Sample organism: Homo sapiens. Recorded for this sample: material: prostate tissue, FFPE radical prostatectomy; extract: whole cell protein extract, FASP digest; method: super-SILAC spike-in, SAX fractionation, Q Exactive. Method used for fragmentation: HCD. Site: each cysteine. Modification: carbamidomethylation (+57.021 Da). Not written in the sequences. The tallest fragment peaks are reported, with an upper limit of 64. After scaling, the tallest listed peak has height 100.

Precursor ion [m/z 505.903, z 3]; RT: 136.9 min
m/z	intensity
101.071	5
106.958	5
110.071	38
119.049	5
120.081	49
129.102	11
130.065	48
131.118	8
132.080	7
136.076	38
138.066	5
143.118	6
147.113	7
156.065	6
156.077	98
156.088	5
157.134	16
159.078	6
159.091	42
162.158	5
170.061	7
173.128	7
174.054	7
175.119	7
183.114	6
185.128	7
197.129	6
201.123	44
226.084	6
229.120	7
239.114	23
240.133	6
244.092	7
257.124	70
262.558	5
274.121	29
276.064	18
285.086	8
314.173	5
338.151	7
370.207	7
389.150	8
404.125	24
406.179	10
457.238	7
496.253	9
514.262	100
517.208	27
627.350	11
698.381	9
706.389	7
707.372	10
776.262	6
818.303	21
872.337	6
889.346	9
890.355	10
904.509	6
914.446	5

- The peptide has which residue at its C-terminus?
  Histidine (H)

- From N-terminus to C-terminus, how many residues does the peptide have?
  It contains 13 residues.

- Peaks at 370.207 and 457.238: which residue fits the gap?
  Between the peaks lies a gap of 87.031, matching serine (S), for which the residue mass is 87.032.

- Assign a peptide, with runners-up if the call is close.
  {"ICDQWDALGSLTH": 0.99}

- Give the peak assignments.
  Imm-Q = 101.071, Imm-H = 110.071, y1-H2O+ = 138.066, y1+ = 156.077, internal AL-CO = 157.134, Imm-W = 159.091, internal SL-CO = 173.128, internal SL-H2O = 183.114, internal AL = 185.128, internal SL = 201.123, y4++ = 229.120, y2-H2O+ = 239.114, internal DQ = 244.092, y2+ = 257.124, b2+ = 274.121, internal CD = 276.064, y6++ = 314.173, y3+ = 370.207, b3+ = 389.150, internal CDQ = 404.125, y4+ = 457.238, y5-H2O+ = 496.253, y5+ = 514.262, b4+ = 517.208, y6+ = 627.350, y7+ = 698.381, b6+ = 818.303, b7-NH3+ = 872.337, b7+ = 889.346

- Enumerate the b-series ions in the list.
  b2, b3, b4, b6 and b7.

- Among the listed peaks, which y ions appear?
  y1, y2, y3, y4, y5, y6 and y7.

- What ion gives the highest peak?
  The annotation at m/z 514.262 is y5+, which stands for the last 5 residues (GSLTH), charge 1+.